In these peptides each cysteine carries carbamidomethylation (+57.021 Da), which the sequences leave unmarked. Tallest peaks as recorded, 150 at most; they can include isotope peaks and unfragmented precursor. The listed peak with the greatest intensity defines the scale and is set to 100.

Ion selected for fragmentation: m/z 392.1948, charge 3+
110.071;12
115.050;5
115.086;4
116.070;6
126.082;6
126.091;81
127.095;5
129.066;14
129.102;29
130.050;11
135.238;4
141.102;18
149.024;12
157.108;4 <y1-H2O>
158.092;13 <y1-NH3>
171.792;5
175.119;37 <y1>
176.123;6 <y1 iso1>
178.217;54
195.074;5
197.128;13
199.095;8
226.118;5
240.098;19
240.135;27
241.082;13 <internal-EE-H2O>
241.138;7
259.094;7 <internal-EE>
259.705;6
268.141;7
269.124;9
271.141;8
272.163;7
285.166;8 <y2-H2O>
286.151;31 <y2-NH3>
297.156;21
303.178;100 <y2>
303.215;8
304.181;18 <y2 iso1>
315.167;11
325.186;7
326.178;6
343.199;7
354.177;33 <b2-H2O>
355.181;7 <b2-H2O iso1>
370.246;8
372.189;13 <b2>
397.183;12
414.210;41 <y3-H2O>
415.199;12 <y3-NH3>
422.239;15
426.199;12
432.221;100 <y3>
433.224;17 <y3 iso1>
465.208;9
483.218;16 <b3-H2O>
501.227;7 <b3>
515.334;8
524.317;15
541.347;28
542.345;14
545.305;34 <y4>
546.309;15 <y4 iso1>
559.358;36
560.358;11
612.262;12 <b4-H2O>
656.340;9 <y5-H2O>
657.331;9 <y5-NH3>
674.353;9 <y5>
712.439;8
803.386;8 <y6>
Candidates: {"EK[GG]EELEQR": 0.99}
Formula: C47H79N15O20
Theoretical neutral mass: 1173.5626 Da
Precursor mass error: -0.0 ppm
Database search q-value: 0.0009

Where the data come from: Sample species: Homo sapiens. Experimental condition: strain: HEK293T; material: cells; genotype: mysterin RING finger and ATPase mutant (H4014N/K2426A/K2775A) overexpression; extract: K-ε-GG ubiquitin remnant peptide enrichment. The digesting enzyme was trypsin. Acquisition: HCD on Orbitrap Fusion Lumos.